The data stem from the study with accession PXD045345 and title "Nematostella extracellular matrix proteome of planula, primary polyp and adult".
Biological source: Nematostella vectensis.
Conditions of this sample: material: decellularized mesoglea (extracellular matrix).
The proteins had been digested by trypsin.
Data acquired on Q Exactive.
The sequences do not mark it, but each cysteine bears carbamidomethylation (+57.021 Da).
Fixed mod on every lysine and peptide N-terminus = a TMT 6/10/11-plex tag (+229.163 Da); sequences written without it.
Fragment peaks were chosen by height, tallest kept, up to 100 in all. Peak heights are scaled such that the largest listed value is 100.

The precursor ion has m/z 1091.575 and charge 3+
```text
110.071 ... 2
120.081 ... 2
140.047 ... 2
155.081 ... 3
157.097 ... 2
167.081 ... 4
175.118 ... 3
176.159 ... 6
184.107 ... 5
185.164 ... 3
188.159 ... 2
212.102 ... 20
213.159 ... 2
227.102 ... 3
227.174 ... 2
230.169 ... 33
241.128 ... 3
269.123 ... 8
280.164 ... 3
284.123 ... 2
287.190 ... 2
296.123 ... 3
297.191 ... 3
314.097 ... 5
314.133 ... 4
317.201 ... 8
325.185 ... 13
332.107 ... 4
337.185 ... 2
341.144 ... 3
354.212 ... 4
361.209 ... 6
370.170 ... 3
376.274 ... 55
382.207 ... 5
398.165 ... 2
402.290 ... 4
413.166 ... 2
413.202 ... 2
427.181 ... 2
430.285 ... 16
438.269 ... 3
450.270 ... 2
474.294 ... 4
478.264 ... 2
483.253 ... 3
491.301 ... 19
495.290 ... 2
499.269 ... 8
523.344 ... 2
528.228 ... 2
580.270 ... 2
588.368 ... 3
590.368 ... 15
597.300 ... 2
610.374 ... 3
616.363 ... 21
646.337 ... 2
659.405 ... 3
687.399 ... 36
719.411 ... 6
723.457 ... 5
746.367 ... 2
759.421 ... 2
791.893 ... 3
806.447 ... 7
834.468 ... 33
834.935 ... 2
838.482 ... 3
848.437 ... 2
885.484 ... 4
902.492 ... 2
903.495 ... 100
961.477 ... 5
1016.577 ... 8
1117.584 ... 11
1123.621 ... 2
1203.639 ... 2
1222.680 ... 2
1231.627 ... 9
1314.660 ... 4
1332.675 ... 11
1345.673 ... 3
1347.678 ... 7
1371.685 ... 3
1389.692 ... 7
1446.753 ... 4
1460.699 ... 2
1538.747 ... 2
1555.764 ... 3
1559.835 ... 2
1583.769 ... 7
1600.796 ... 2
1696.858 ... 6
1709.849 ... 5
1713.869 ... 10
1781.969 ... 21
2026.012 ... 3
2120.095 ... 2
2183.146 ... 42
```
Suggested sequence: SIWAFGPENTGPNILVDDTLPSEVDK (confident)
Modifications: only the fixed ones
Theoretical neutral mass: 3271.7018 Da
Bonds covered: 20 of 25
Protein match: 116 kDa U5 small nuclear ribonucleoprotein component (NEMVEDRAFT_v1g189775, A7SGZ8)
Location: 734-759
Order not fixed by the main ion series: G6-E8, P12-N13, D17-T19
Ions assigned:
- 376.274: y(1) +K
- 491.301: y(2) +D
- 590.368: y(3) +V
- 719.411: y(4) +E
- 806.447: y(5) +S
- 903.495: y(6) +P
- 1016.577: y(7) +L
- 1347.678: y(10) +DDT
- 1446.753: y(11) +V
- 1559.835: y(12) +L
- 317.201: b(1) +S
- 430.285: b(2) +I
- 616.363: b(3) +W
- 687.399: b(4) +A
- 834.468: b(5) +F
- 1117.584: b(8) +GPE
- 1231.627: b(9) +N
- 1332.675: b(10) +T
- 1389.692: b(11) +G
- 1600.796: b(13) +PN
- 1713.869: b(14) +I
- 885.484: y(6)-H2O
- 1314.660: b(10)-H2O
- 1371.685: b(11)-H2O
- 1583.769: b(13)-NH3
- 1696.858: b(14)-NH3
- 402.290: a(2)
- 588.368: a(3)
- 659.405: a(4)
- 155.081: internal-GP
- 184.107: internal-PN-CO
- 185.164: internal-LV-CO
- 212.102: internal-PN
- 213.159: internal-LV
- 227.102: internal-PE
- 227.174: internal-IL
- 269.123: internal-GPN
- 284.123: internal-GPE
- 296.123: internal-PSE-H2O
- 314.097: internal-DDT-H2O
- 314.133: internal-PSE
- 325.185: internal-PNI
- 332.107: internal-DDT
- 341.144: internal-PEN
- 370.170: internal-NTGP
- 382.207: internal-GPNI
- 398.165: internal-GPEN
- 413.202: internal-PSEV
- 438.269: internal-PNIL
- 528.228: internal-PSEVD
- 120.081: immonium F
- 230.169: tag ion